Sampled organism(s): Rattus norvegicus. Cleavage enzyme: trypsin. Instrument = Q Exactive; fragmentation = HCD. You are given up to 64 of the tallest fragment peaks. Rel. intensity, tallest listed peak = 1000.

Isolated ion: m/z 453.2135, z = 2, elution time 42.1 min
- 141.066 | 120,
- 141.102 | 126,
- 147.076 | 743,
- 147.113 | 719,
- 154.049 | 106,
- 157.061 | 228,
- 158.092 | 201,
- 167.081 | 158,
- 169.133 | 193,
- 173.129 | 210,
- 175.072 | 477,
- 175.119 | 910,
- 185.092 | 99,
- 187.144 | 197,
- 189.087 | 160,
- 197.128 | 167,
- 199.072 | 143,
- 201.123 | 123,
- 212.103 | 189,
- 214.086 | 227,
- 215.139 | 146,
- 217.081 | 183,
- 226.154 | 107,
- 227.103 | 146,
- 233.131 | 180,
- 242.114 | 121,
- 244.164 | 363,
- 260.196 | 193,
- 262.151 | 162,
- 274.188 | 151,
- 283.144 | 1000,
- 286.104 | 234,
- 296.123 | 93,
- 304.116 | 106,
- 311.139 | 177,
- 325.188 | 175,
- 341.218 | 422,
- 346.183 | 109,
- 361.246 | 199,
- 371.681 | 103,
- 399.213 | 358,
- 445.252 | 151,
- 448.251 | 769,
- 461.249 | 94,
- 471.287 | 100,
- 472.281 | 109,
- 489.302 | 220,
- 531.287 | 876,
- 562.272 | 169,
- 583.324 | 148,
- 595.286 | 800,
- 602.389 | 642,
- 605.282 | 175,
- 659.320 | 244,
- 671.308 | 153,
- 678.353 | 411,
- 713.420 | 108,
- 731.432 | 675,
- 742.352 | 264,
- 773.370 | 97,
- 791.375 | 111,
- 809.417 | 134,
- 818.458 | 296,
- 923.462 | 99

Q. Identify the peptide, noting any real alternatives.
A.
1. YFM(+15.99)SSVR	0.98

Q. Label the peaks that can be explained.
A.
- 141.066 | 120 ?,
- 141.102 | 126 ?,
- 147.076 | 743 ?,
- 147.113 | 719 ?,
- 154.049 | 106 ?,
- 157.061 | 228 ?,
- 158.092 | 201 y1-17,
- 167.081 | 158 ?,
- 169.133 | 193 ?,
- 173.129 | 210 ?,
- 175.072 | 477 ?,
- 175.119 | 910 y1,
- 185.092 | 99 ?,
- 187.144 | 197 ?,
- 189.087 | 160 ?,
- 197.128 | 167 ?,
- 199.072 | 143 ?,
- 201.123 | 123 ?,
- 212.103 | 189 ?,
- 214.086 | 227 ?,
- 215.139 | 146 ?,
- 217.081 | 183 ?,
- 226.154 | 107 ?,
- 227.103 | 146 ?,
- 233.131 | 180 ?,
- 242.114 | 121 ?,
- 244.164 | 363 ?,
- 260.196 | 193 ?,
- 262.151 | 162 ?,
- 274.188 | 151 y2,
- 283.144 | 1000 a2,
- 286.104 | 234 ?,
- 296.123 | 93 ?,
- 304.116 | 106 ?,
- 311.139 | 177 b2,
- 325.188 | 175 ?,
- 341.218 | 422 ?,
- 346.183 | 109 ?,
- 361.246 | 199 ?,
- 371.681 | 103 y6^2,
- 399.213 | 358 ?,
- 445.252 | 151 ?,
- 448.251 | 769 y4,
- 461.249 | 94 ?,
- 471.287 | 100 ?,
- 472.281 | 109 ?,
- 489.302 | 220 ?,
- 531.287 | 876 y5-64,
- 562.272 | 169 ?,
- 583.324 | 148 ?,
- 595.286 | 800 y5,
- 602.389 | 642 ?,
- 605.282 | 175 ?,
- 659.320 | 244 ?,
- 671.308 | 153 ?,
- 678.353 | 411 y6-64,
- 713.420 | 108 ?,
- 731.432 | 675 ?,
- 742.352 | 264 y6,
- 773.370 | 97 ?,
- 791.375 | 111 ?,
- 809.417 | 134 ?,
- 818.458 | 296 ?,
- 923.462 | 99 ?
Likely interfering peptide: SSELQTIK (2+, m/z 453.25): y1 147.113, b2 175.072, y2 260.196, b3 304.116, y3 361.246, y4 489.302, y5 602.389, y6 731.432, y7 818.458